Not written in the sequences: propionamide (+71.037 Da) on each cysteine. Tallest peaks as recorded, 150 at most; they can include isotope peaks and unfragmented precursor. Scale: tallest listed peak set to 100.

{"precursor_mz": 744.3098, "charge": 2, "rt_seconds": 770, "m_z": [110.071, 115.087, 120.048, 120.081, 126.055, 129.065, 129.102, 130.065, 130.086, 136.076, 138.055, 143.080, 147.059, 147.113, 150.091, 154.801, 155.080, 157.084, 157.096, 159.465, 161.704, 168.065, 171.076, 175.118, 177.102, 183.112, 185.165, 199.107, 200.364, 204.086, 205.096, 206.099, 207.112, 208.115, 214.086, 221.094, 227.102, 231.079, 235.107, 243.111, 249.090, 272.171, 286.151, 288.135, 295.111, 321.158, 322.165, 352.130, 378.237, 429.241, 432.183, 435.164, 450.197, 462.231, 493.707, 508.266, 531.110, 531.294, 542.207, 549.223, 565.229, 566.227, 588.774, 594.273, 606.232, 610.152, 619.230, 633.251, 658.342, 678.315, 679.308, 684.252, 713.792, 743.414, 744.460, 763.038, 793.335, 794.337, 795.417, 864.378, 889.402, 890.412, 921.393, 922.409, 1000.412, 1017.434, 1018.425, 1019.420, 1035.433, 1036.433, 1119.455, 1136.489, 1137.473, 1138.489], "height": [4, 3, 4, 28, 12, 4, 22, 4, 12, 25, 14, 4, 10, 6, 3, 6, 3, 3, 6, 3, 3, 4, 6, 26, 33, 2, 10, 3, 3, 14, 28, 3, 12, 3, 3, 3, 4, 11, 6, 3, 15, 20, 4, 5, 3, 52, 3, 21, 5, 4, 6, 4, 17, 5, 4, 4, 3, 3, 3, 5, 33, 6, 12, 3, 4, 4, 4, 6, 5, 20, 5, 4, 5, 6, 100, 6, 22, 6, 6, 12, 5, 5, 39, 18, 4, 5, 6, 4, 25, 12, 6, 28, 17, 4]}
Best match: GFM[Oxidation]TNGADIDECK
Confidence in the match: 0.99
Modifications: oxidation on M3
Calculated mass: 1486.6068 Da
Bond coverage: 11 of 12
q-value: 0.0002
Source protein: Fibrillin-1 (FBN1, P35555)
Residues: 2395-2407
Residues the ladder does not order: G1-F2
Peaks accounted for: imm(F) at 120.08; internal-GA at 129.07; y1-H2O+ at 129.10; y1-NH3+ at 130.09; y1+ at 147.11; a2+ at 177.10; b2+ at 205.10; b2+ M+1 at 206.10; internal-M[Oxidation]T-CO at 221.09; internal-M[Oxidation]T-H2O at 231.08; internal-M[Oxidation]T at 249.09; b3-CH4SO+ at 288.14; internal-FM[Oxidation] at 295.11; y2+ at 321.16; y2+ M+1 at 322.17; b3+ at 352.13; y3-H2O+ at 432.18; b4-H2O+ at 435.16; y3+ at 450.20; y4+ at 565.23; b6-H2O+ at 606.23; y11-H2O++ at 633.25; y5+ at 678.32; y6+ at 793.34; y6+ M+1 at 794.34; y7+ at 864.38; y8+ at 921.39; y9-H2O+ at 1017.43; y9-NH3+ at 1018.43; y9-NH3+ M+1 at 1019.42; y9+ at 1035.43; y9+ M+1 at 1036.43; y10-NH3+ at 1119.46; y10+ at 1136.49

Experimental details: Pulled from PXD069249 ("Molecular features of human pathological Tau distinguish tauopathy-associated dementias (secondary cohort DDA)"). The material is from Homo sapiens. The proteins had been digested by trypsin. Fragment spectra were generated by HCD and measured on Q Exactive HF.